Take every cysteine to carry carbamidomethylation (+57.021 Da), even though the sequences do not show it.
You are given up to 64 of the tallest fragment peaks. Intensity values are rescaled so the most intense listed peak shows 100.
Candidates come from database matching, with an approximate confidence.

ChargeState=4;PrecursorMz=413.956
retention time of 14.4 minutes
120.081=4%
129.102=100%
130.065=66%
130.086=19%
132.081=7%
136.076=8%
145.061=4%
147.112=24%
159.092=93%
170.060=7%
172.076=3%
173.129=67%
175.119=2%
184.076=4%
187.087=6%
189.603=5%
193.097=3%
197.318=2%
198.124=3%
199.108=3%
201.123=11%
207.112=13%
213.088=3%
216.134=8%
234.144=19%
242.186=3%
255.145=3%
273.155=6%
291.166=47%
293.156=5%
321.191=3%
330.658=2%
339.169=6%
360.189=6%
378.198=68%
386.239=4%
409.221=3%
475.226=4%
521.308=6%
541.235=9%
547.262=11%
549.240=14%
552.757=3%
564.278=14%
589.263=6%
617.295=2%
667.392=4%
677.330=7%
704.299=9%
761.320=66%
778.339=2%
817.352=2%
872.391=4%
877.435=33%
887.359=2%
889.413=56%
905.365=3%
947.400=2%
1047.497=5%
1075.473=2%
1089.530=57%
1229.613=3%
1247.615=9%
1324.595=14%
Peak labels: 129.102 (y1-18) | 130.086 (y1-17) | 136.076 (imm(Y)) | 145.061 (int SG) | 147.112 (y1) | 159.092 (imm(W)) | 173.129 (a2) | 189.603 (y4^2+) | 201.123 (b2) | 213.088 (int DP) | 216.134 (y2-18) | 234.144 (y2) | 242.186 (int LK) | 273.155 (y3-18) | 291.166 (y3) | 293.156 (b8^3+) | 360.189 (y4-18) | 378.198 (y4) | 386.239 (b4) | 552.757 (y10^2+) | 564.278 (y5) | 1089.530 (b10) | 1324.595 (y12)
Possible peptides:
  SLKGYGRDPDWSGSK (99%)
Matched intensity: 59% | Cleavages seen: 10 of 14 | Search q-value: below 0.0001 | Protein match: Phosphoinositide phospholipase C (SMACR_07075, A0A8S8ZLH2) | Residues: 652-666 | Protein's organism: Sordaria macrospora | Stretches of unproven order: S1-L2, G6-D8, P9-D10

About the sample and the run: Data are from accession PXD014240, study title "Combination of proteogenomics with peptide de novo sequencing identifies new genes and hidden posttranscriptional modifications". Source species: Sordaria macrospora. Conditions of this sample: strain: R19027 (wild type); genotype: wild type; genome: PRJNA391581; material: mycelium; time: 7 days; medium: BMM liquid medium; method: trypsin digestion, pH 8. Digestion was done with trypsin.